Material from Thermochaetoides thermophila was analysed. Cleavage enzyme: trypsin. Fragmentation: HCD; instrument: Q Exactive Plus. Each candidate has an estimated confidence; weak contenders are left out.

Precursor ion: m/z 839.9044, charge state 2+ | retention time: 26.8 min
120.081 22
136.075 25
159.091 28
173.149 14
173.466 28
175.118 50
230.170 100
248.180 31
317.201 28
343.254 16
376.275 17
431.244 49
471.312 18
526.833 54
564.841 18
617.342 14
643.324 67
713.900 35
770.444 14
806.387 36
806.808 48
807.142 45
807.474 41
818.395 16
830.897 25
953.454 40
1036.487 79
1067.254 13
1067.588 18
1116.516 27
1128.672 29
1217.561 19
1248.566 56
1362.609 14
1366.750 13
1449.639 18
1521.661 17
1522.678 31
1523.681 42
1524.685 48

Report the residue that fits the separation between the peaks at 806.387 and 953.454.
gap=147.067; residue=phenylalanine (F); residue mass=147.068

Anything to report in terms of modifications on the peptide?
Yes, the peptide bears a TMT 6/10/11-plex tag on the N-terminus.

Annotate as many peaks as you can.
175.118,y1+ +R
1036.487,y7+
1248.566,y9+ +PD
1362.609,y10+ +N
317.201,b1+ +[TMT6plex]-S
431.244,b2+ +N
643.324,b4+ +PD
806.387,b5+ +Y
953.454,b6+ +F
1116.516,b7+ +Y
1217.561,b8+ +T
830.897,precursor-H2O++
120.081,imm. F
136.075,imm. Y
159.091,imm. W
230.170,tag ion

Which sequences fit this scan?
[TMT6plex]-SNPDYFYTWTR
Confidence: 0.99

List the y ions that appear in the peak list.
y1, y7, y9 and y10.

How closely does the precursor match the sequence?
The theoretical m/z is 839.9068, which gives an error of -2.8 ppm.

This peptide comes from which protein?
Glucoamylase (CTHT_0020730, G0S3E5, Chaetomium thermophilum), residues 101 to 111.